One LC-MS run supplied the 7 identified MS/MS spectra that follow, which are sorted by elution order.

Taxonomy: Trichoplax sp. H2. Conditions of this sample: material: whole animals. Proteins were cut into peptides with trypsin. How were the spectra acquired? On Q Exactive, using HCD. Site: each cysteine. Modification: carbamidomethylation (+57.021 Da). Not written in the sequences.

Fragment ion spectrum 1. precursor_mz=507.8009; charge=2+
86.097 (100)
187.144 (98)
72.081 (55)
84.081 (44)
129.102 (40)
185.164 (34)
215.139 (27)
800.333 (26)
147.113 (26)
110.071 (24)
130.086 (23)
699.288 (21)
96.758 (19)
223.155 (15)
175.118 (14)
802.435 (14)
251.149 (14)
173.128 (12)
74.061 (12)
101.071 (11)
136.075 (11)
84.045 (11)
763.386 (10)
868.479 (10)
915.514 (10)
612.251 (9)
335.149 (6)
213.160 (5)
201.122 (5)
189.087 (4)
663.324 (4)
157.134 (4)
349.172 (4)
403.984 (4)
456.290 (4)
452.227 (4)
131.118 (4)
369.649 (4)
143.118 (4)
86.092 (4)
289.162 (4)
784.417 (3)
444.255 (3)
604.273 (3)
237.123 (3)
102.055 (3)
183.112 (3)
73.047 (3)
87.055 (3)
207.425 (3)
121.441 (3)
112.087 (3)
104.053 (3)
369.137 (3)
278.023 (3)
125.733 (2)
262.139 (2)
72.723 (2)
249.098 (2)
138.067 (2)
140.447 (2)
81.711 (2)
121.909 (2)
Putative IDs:
#1 VLSRPLSDK (confidence 98%)
Interpreted peaks:
147.11  y(1)
262.14  y(2)
349.17  y(3)
802.44  y(7)
915.51  y(8)
213.16  b(2)
456.29  b(4)
868.48  b(8)
129.10  y(1)-H2O
130.09  y(1)-NH3
784.42  y(7)-H2O
185.16  a(2)
72.08  immonium V
84.08  immonium K-NH3
86.10  immonium L/I
112.09  immonium R-NH3
Likely co-fragmented peptide: TLTSCYNR (2+), giving y(1) 175.12, b(2) 215.14, y(2) 289.16, y(3) 452.23, y(4) 612.25, y(5) 699.29, y(6) 800.33

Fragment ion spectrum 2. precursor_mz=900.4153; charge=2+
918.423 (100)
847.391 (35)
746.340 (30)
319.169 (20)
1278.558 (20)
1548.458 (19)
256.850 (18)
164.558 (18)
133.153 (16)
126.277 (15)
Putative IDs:
#1 ATFTTCTVATPTNDGSR (confidence 90%)
Interpreted peaks:
319.17  y(3)
746.34  y(7)
847.39  y(8)
918.42  y(9)
1278.56  y(12)

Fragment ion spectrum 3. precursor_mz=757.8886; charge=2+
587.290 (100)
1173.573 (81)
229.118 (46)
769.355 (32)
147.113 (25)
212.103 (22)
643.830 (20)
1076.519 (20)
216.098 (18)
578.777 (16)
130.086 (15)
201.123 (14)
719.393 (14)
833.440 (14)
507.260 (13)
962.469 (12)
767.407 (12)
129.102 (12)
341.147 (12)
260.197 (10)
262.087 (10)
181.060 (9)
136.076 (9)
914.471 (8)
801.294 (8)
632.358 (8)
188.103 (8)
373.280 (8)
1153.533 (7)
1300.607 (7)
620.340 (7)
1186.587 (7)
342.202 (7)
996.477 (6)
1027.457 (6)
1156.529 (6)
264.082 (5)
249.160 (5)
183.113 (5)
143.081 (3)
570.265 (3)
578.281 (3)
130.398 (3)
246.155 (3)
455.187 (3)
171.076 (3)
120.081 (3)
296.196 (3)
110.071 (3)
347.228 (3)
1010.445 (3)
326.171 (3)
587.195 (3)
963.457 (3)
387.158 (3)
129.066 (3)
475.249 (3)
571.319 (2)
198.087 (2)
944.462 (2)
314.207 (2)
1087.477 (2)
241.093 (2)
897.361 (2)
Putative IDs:
#1 IDIPNENSGSDIIK (confidence 99%)
Interpreted peaks:
147.11  y(1)
260.20  y(2)
373.28  y(3)
632.36  y(6)
719.39  y(7)
833.44  y(8)
962.47  y(9)
1076.52  y(10)
1173.57  y(11)
587.29  y(11)^2+
643.83  y(12)^2+
229.12  b(2)
342.20  b(3)
1027.46  b(10)
129.10  y(1)-H2O
130.09  y(1)-NH3
944.46  y(9)-H2O
578.28  y(11)-H2O^2+
578.78  y(11)-NH3^2+
1010.45  b(10)-NH3
201.12  a(2)
314.21  a(3)
212.10  PN internal
326.17  DIP internal
341.15  PNE internal
455.19  PNEN internal
Likely co-fragmented peptide: NTNGSQFFICTVK (2+), giving b(2) 216.10, y(3) 347.23, b(4) 387.16, y(4) 507.26, y(5) 620.34, y(6) 767.41, y(10) 1186.59

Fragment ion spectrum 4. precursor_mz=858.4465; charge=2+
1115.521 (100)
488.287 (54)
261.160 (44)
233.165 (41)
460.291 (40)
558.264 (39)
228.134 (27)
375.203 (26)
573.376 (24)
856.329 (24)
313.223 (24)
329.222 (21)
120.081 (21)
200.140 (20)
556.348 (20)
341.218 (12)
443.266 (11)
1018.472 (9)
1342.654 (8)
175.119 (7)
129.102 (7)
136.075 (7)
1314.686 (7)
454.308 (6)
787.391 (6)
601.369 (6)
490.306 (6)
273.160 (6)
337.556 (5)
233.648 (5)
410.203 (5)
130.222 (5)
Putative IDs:
#1 IFIGGLPPNTSDEDLK (confidence 90%)
Interpreted peaks:
1018.47  y(9)
1115.52  y(10)
558.26  y(10)^2+
1342.65  y(13)
261.16  b(2)
488.29  b(5)
601.37  b(6)
129.10  y(1)-H2O
233.17  a(2)
460.29  a(5)
573.38  a(6)
228.13  IGG internal
341.22  IGGL internal
375.20  FIGG internal
410.20  PPNT internal
120.08  immonium F

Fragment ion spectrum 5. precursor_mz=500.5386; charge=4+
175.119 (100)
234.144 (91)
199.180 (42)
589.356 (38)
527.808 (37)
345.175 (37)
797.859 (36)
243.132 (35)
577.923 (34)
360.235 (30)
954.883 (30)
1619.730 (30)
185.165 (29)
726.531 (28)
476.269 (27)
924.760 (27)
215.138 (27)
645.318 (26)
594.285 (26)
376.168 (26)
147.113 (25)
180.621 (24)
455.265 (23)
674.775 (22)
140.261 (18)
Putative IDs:
#1 KLDDKELLVEVQLIESK (confidence 90%)
Interpreted peaks:
147.11  y(1)
234.14  y(2)
476.27  y(4)
589.36  y(5)
527.81  b(9)^2+
345.18  y(3)-H2O

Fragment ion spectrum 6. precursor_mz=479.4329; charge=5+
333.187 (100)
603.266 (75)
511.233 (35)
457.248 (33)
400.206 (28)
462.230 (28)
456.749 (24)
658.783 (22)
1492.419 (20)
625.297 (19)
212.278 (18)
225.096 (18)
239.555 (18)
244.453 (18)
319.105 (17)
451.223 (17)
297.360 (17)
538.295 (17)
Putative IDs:
#1 KTDHLFGLFEPSHMQYESAR (confidence 90%)
Interpreted peaks:
333.19  y(3)
462.23  y(4)
625.30  y(5)
511.23  y(8)^2+
603.27  y(10)^2+
400.21  b(7)^2+
456.75  b(8)^2+
658.78  y(11)-H2O^2+
225.10  SH internal

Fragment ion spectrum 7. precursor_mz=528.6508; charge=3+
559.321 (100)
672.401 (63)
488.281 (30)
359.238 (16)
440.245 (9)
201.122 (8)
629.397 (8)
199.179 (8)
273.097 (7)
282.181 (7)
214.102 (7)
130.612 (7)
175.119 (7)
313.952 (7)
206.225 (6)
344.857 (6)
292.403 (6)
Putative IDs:
#1 ISVIDISAILAEAIR (confidence 90%)
Interpreted peaks:
175.12  y(1)
359.24  y(3)
488.28  y(4)
559.32  y(5)
672.40  y(6)
201.12  b(2)
282.18  b(3)-H2O